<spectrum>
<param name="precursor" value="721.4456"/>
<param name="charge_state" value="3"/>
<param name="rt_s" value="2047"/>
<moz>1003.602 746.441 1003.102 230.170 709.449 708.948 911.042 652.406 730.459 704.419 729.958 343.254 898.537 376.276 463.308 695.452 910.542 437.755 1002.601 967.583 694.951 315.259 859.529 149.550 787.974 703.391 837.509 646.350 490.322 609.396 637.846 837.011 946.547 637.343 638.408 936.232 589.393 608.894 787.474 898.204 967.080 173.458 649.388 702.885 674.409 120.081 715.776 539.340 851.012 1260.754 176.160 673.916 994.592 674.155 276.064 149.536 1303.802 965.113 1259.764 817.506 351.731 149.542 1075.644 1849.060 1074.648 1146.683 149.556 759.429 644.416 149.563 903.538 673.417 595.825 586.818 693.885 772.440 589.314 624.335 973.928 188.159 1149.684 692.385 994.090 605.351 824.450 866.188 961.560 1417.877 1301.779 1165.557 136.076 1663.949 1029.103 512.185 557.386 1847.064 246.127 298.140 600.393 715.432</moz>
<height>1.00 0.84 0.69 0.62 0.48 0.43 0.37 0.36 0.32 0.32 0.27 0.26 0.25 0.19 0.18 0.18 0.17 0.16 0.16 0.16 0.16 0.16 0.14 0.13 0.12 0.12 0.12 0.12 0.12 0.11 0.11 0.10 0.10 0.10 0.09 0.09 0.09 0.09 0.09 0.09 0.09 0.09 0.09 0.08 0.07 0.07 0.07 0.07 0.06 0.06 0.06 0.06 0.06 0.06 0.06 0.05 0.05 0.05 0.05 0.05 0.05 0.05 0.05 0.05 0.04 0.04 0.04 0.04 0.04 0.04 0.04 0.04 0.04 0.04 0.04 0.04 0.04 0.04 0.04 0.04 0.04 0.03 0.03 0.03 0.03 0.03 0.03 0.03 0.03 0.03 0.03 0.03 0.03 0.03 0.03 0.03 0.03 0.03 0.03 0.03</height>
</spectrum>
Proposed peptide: [+229.1629]-IFVDIEK[+229.1629]LPWSK[+229.1629] - 99%
Modified residues: a TMT 6/10/11-plex tag on the N-terminus, a TMT 6/10/11-plex tag on K7 and a TMT 6/10/11-plex tag on K12 | Elemental formula: C96[13C]12H171N18[15N]3O24 | Explained intensity: 52% | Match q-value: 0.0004 | Protein's organism: Homo sapiens
Peak assignments:
* 120.08 = Imm-F
* 230.17 = whole tag
* 315.26 = a1
* 343.25 = b1
* 376.28 = y1
* 463.31 = y2
* 490.32 = b2
* 589.39 = b3
* 600.39 = IEK[+229.1629] internal
* 608.89 = y6++
* 609.40 = y6++ 13C
* 649.39 = y3
* 652.41 = b7++
* 673.42 = y7++
* 673.92 = y7++ 13C
* 704.42 = b4
* 708.95 = b8++
* 709.45 = b8++ 13C
* 715.78 = precursor-NH3+++
* 729.96 = y8++
* 730.46 = y8++ 13C
* 746.44 = y4
* 787.47 = y9++
* 787.97 = y9++ 13C
* 817.51 = b5
* 837.01 = y10++
* 837.51 = y10++ 13C
* 859.53 = y5
* 910.54 = y11++
* 911.04 = y11++ 13C
* 946.55 = b6
* 1303.80 = b7

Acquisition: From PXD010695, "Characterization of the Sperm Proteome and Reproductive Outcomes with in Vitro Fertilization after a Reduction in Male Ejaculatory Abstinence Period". Origin (species): Homo sapiens. Experimental condition: material: sperm from semen; clinical group: normal. The proteins underwent trypsin digestion. Acquired on Orbitrap Fusion with HCD.